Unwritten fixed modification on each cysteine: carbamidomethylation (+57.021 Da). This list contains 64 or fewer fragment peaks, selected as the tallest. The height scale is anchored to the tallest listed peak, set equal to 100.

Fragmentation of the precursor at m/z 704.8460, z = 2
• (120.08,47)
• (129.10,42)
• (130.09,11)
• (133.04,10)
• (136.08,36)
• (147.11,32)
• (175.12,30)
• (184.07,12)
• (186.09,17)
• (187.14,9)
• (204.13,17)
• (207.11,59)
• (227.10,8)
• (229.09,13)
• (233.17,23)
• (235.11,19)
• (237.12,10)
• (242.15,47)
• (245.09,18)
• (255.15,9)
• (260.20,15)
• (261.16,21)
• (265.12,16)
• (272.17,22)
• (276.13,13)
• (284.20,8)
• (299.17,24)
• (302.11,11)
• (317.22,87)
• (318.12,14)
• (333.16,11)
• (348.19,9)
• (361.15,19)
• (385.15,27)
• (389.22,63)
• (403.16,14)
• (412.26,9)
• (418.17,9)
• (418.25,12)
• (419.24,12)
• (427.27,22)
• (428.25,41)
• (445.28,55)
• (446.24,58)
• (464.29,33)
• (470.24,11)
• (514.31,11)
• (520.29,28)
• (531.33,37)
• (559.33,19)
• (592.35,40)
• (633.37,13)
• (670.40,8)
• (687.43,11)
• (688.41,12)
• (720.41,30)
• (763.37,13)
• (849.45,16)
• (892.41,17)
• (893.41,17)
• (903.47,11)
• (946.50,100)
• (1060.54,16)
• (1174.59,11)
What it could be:
1. SFNNPESITFPR: confident
Mods: none; Theoretical neutral mass: 1407.6783 Da; Precursor error: -0.6 ppm; Share of listed intensity explained: 27%; Measured neutral mass: 1407.677 Da
Fragment assignments:
120.08	F immonium
175.12	y1
207.11	a2
235.11	b2
255.15	y2-NH3
272.17	y2
419.24	y3
520.29	y4
633.37	y5
720.41	y6
849.45	y7
946.50	y8
1060.54	y9
1174.59	y10

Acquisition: Digestion: trypsin. Data were collected with HCD fragmentation on Q Exactive HF.